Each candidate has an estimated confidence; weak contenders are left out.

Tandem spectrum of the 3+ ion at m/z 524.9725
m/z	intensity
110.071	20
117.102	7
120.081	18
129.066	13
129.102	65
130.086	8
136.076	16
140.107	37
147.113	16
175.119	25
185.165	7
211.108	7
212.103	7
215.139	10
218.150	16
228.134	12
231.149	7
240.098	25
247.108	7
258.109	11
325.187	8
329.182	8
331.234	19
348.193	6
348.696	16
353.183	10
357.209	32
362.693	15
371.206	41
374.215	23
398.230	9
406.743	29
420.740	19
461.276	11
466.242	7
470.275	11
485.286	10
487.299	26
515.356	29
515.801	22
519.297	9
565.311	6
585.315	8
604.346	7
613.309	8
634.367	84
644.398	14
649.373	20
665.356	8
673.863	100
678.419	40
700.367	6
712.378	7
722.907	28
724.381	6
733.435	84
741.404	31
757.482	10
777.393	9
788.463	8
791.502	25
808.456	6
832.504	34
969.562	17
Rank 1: KFSGK[+56.0262]HVVFIAQR
Est. probability: 0.90
Modified residues: propionylation on K5 | Chemical formula: C74H117N21O17 | Calculated monoisotopic mass: 1571.8936 Da | Precursor mass error: +1.3 ppm | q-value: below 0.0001 | Species: Homo sapiens | Residues the ladder does not order: S3-K5, A11-Q12
Ion assignments:
- 733.435: y6+
- 634.367: y5+
- 371.206: b6++
- 832.504: y7+
- 741.404: b6+
- 722.907: y12++
- 487.299: y4+
- 175.119: y1+
- 374.215: y3+
- 110.071: imm H
- 649.373: y11++
- 420.740: b7++
- 120.081: imm F
- 969.562: y8+
- 362.693: b6-NH3++
- 470.275: b8++
- 485.286: y8++
- 519.297: precursor-NH3+++
- 329.182: int SGK[+56.0262]
- 466.242: int SGK[+56.0262]H
- 604.346: b5+
- 724.381: b6-NH3+

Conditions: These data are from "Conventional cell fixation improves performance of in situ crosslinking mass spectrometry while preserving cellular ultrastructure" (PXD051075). The study's record names Escherichia coli and Homo sapiens. Sample conditions: strain: A549; material: cells; treatment: no fixation; dose: 1 mM labeling reagent; time: 30 min labeling; medium: Ham's F-12K with 10% FBS. Cleaved with trypsin. Fragmentation was carried out by HCD, with Orbitrap Eclipse as the instrument.